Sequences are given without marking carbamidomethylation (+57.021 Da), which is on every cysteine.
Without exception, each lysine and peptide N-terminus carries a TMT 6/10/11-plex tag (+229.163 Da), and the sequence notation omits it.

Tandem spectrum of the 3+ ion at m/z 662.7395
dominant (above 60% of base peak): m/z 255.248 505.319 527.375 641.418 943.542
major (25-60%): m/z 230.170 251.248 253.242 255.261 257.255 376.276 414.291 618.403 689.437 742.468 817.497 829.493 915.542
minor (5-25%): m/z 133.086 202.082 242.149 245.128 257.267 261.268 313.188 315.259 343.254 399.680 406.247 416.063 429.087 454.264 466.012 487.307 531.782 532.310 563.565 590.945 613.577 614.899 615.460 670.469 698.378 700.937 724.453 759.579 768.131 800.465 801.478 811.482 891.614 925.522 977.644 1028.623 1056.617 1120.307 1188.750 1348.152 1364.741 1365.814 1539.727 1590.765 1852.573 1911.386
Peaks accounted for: y1 +K 376.276; y2 +E 505.319; y3 +I 618.403; y4 +A 689.437; y5 +Q 817.497; b1 +I 343.254; b2 +A 414.291; b3 +L 527.375; b4 +N 641.418; b5 +T 742.468; b6 +S 829.493; b7 +N 943.542; b8 +I 1056.617; y2-H2O 487.307; y5-NH3 800.465; b5-H2O 724.453; b6-H2O 811.482; b7-H2O 925.522; a1 315.259; a7 915.542; a8 1028.623; internal SN 202.082; internal IQ 242.149; internal IQA 313.188; cleaved tag 230.170
Call: IALNTSNIIQAIEK - 99%
Formula: C83[13C]8H158N20[15N]2O26 | Calculated mass: 1985.1927 Da | Error: +2.0 ppm | Backbone bonds with an ion: 13 of 13 | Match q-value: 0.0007 | Specificity: one end was not made by the enzyme | Order not fixed by the main ion series: none

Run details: The sample material stems from Cyprinodon variegatus. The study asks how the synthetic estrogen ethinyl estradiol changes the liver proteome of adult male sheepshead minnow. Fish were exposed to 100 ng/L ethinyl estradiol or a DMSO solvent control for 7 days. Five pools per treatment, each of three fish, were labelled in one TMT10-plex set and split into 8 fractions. Sample conditions: run type: fraction series; material: liver; sex: male; TMT mix: 5 ethinyl estradiol 100 ng/L pools and 5 solvent control (DMSO) pools; time: 7 days exposure. Enzyme: trypsin. Data acquired on LTQ Orbitrap Elite.